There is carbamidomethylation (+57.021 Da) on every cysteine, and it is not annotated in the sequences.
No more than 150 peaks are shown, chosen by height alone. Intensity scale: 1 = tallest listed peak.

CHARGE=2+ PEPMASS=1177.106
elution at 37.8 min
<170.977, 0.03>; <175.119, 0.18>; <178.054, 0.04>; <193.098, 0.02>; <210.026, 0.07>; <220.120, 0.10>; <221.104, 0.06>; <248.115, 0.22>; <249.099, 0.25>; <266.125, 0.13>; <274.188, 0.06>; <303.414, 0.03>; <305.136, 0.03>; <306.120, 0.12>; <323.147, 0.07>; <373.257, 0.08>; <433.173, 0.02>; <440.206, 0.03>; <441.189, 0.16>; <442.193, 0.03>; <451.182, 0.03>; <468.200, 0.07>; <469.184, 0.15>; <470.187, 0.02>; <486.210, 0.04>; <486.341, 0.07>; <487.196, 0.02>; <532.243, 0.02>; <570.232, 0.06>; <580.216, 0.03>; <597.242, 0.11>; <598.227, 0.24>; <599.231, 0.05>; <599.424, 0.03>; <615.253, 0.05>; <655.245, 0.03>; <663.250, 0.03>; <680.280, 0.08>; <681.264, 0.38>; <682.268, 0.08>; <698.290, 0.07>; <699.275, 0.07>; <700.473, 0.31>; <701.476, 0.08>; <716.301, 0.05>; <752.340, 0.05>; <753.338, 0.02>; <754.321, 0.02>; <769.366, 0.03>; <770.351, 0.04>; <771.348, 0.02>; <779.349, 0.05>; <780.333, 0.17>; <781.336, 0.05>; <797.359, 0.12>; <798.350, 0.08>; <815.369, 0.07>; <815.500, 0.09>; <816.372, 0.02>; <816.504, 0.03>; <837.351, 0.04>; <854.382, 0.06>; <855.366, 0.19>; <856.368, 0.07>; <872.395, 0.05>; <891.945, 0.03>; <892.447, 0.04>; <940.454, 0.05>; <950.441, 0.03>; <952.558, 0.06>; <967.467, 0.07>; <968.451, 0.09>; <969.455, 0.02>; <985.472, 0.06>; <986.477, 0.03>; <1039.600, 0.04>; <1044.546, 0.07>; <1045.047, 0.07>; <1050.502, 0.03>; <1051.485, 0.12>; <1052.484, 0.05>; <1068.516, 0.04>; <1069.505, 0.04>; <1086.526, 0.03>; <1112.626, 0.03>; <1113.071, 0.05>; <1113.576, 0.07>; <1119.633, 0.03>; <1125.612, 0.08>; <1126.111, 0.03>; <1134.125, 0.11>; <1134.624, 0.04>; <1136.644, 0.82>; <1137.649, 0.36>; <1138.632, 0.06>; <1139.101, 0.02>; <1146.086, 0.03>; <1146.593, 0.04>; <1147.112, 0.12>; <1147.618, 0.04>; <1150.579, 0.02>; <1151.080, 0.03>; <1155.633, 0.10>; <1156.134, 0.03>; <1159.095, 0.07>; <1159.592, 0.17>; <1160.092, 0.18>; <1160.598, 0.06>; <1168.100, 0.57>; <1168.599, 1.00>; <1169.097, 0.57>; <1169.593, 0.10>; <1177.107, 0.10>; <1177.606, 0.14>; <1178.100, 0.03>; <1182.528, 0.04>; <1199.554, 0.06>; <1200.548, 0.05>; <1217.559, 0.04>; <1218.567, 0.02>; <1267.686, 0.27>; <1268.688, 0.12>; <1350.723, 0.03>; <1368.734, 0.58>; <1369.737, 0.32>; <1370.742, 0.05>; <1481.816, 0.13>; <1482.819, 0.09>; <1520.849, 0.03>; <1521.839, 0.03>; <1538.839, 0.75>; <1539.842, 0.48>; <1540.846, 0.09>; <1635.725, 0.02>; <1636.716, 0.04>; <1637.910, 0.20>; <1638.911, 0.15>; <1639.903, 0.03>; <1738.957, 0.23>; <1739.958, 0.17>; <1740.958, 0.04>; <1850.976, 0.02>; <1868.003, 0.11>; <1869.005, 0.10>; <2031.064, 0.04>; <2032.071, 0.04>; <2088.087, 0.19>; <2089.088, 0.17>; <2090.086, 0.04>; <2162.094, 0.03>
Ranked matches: {"QHGYETVGITMPSHDTIIVVR": "almost certain, 99%"}
Modifications: none
Chemical formula: C103H165N29O32S
Calculated mass: 2352.1896 Da
Intensity explained: 78%
Bonds covered: 20 of 20
Protein match: EfeO-type cupredoxin-like domain-containing protein (NITINOP_0638, A0A0S4KQI3)
Organism: Candidatus Nitrospira
Precursor neutral mass: 2352.197 Da
Residues the ladder does not order: none
Assignments:
1168.599 p-NH3 2+
1136.644 y10
1538.839 y14
1368.734 y12
1169.097 p-NH3 2+ M+1
1168.100 p-H2O 2+
1539.842 y14 M+1
1137.649 y10 M+1
1369.737 y12 M+1
700.473 y6
1267.686 y11
249.099 b2-NH3
598.227 b5-NH3
1738.957 y16
248.115 b2-H2O
1637.910 y15
2088.087 y19
855.366 b8-NH3
175.119 y1
1739.958 y16 M+1
2089.088 y19 M+1
469.184 b4-NH3
1638.911 y15 M+1
1177.606 p 2+ M+1
1481.816 y13
266.125 b2
797.359 b7-H2O
1268.688 y11 M+1
306.120 b3-NH3
1868.003 y17
597.242 b5-H2O
1169.593 p-NH3 2+ M+2
1869.005 y17 M+1
1177.107 p 2+
1540.846 y14 M+2
1482.819 y13 M+1
968.451 b9-NH3
815.500 y7
373.257 y3
798.350 b7-NH3
701.476 y6 M+1
323.147 b3
1045.047 y19 2+ M+1
1113.576 y20 2+ M+1
486.341 y4
1044.546 y19 2+
699.275 b6-NH3
967.467 b9-H2O
815.369 b7
856.368 b8-NH3 M+1
698.290 b6-H2O
468.200 b4-H2O
985.472 b9
854.382 b8-H2O
952.558 y8
274.188 y2
1199.554 b11-H2O
1200.548 b11-H2O M+1
615.253 b5
1370.742 y12 M+2
716.301 b6
599.231 b5-NH3 M+1
1113.071 y20 2+
872.395 b8
2090.086 y19 M+2
2031.064 y18
1069.505 b10-NH3
2032.071 y18 M+1
1039.600 y9
1068.516 b10-H2O
1217.559 b11
1636.716 b15-NH3
1740.958 y16 M+2
486.210 b4
305.136 b3-H2O
1178.100 p 2+ M+2
1639.903 y15 M+2
599.424 y5
451.182 int. GYET
986.477 b9 M+1
816.504 y7 M+1
1086.526 b10
1350.723 y12-H2O
487.196 int. HGYE
1635.725 b15-H2O
816.372 b7 M+1
470.187 b4-NH3 M+1
969.455 b9-NH3 M+1
1218.567 b11 M+1
1850.976 y17-NH3

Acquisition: Sample: Candidatus Nitrospira inopinata. Proteolysis: trypsin. The fragmentation method was HCD, and the measurements were made on Q Exactive HF.